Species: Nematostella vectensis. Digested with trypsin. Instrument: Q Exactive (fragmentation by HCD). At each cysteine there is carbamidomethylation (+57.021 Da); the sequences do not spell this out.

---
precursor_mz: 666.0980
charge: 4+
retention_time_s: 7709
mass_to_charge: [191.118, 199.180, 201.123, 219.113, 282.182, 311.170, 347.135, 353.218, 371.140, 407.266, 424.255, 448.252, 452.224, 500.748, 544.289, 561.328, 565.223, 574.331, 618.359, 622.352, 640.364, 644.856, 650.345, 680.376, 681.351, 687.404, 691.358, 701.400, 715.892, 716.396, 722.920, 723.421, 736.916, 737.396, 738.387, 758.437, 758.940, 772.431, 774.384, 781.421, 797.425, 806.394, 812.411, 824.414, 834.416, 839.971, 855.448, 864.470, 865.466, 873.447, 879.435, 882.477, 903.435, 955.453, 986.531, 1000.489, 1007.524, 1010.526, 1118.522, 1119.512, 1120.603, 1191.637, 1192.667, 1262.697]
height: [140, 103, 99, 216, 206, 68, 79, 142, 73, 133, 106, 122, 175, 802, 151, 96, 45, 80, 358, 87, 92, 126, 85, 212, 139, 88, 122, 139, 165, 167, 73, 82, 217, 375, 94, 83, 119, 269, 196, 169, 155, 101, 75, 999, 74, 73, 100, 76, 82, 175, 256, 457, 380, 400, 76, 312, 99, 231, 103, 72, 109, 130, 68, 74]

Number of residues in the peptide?
Residues: 23.

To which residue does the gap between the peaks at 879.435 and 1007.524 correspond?
The gap comes to 128.089. The residue that fits is lysine (K), residue mass 128.095.

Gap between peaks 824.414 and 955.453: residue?
Measured gap 131.039 versus residue mass 131.040: a match to methionine (M).

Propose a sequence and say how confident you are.
AFLDRFEKLPAIAAYMSSNEFIK (prob. 99%)

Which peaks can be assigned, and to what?
m/z 191.118: a2
m/z 219.113: b2
m/z 282.182: internal LPA
m/z 353.218: internal PAIA
m/z 407.266: y3
m/z 424.255: internal PAIAA
m/z 644.856: b11++
m/z 650.345: y5
m/z 701.400: b12++
m/z 736.916: b13++
m/z 737.396: y6
m/z 772.431: b14++
m/z 806.394: y7-H2O
m/z 824.414: y7
m/z 879.435: b7
m/z 955.453: y8
m/z 1007.524: b8
m/z 1118.522: y9
m/z 1120.603: b9

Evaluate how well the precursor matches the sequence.
Calculation gives m/z 666.0991, hence an error of -1.6 ppm.

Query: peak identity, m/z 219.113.
Ion b2 is the peak at m/z 219.113: the first 2 residues (AF), charge 1+.